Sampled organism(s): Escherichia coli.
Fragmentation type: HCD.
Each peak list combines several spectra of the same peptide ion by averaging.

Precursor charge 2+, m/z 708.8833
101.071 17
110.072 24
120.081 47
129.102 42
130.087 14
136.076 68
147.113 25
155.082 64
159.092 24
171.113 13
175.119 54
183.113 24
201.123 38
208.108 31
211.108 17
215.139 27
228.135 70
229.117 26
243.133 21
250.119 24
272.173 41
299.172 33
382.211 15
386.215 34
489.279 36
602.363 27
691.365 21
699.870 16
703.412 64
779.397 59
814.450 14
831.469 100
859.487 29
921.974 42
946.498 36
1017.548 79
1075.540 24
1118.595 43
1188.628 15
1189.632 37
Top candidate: LNATWQTLSQVR, 99%
Elemental formula: C62H101N19O19 | Monoisotopic mass: 1415.7521 Da | Backbone bonds with an ion: 8 of 11 | Order taken from the database: L1-N2, S9-V11
Marked peaks: 101.071: imm(Q), 159.092: imm(W), 175.119: y1, 183.113: int(LS-H2O), 201.123: int(LS), 211.108: b2-NH3, 215.139: int(TL), 228.135: b2, 299.172: b3, 382.211: b4-H2O, 489.279: y4, 602.363: y5, 703.412: y6, 814.450: y7-NH3, 831.469: y7, 1017.548: y8, 1118.595: y9, 1189.632: y10